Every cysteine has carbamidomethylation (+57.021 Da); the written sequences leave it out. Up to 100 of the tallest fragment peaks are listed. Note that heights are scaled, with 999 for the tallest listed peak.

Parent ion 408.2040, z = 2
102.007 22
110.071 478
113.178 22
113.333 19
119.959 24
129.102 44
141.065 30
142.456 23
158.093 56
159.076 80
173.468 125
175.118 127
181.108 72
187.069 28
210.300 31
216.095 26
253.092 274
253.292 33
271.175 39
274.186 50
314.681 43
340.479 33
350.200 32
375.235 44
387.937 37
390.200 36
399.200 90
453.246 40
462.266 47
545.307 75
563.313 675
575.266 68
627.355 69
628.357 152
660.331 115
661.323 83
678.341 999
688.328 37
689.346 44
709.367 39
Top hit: HDTSSLR, probability 0.99
Modified residues: none
Molecular formula: C32H54N12O13
Monoisotopic mass: 814.3933 Da
Precursor error: +0.1 ppm
Intensity explained: 69%
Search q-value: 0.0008
Protein match: Acetyl-coenzyme A synthetase (acs1, B6K121)
Location: 385-391
Measured neutral mass: 814.393 Da
Order taken from the database: S5-L6
Interpreted peaks: imm(H) at 110.071, y1-NH3 at 158.093, y1 at 175.118, b2 at 253.092, y2-NH3 at 271.175, y3 at 375.235, p-H2O 2+ at 399.200, y4 at 462.266, y5-H2O at 545.307, y5 at 563.313, y6-H2O at 660.331, y6 at 678.341

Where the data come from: Sample species: Schizosaccharomyces japonicus. Conditions of this sample: material: vegetative cells; genotype: parental strain (untagged); treatment: no bait (parental control); extract: streptavidin enrichment of biotinylated proteins. Proteins were digested with trypsin. MS2 spectra: HCD, acquired on Orbitrap Fusion.